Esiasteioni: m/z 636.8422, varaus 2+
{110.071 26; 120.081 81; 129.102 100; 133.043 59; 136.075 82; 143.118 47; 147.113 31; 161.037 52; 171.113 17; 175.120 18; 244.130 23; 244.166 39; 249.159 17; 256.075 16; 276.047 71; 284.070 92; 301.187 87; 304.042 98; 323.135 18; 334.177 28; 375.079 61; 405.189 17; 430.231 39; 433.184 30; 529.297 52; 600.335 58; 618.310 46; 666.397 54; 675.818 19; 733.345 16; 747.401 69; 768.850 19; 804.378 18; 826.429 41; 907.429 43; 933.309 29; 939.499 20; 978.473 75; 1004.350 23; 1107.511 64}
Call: AVYLC[Carbamidomethyl]PLTAHK - 0.85
PTMs: carbamidomethylation on C5
Chemical formula: C58H93N15O15S
Mass error: +0.2 ppm
Share of listed intensity explained: 28%
Backbone bonds with an ion: 5 of 10
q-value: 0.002
Organism: Homo sapiens
Annotation: 129.10 (y1-H2O) | 136.08 (immonium Y) | 133.04 (immonium C(cam)) | 666.40 (y6) | 143.12 (a2) | 826.43 (y7) | 147.11 (y1) | 334.18 (b3) | 110.07 (immonium H) | 939.50 (y8) | 171.11 (b2)

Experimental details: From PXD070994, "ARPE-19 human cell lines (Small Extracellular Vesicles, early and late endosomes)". Origin (species): Homo sapiens. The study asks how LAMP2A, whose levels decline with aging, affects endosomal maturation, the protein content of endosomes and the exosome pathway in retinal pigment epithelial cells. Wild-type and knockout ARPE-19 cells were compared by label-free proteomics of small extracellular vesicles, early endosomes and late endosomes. Fractions in SDS/DTT were cleaned with 8 M urea on filter columns, reduced and alkylated, then trypsin-digested overnight. Nano-LC on in-house C18 columns with a 113 min gradient, positive-mode top-15 DDA HCD on an Orbitrap; label-free. Conditions of this sample: strain: ARPE-19; material: small extracellular vesicles. Proteins were subjected to digestion with trypsin. Instrument for these spectra: Q Exactive HF.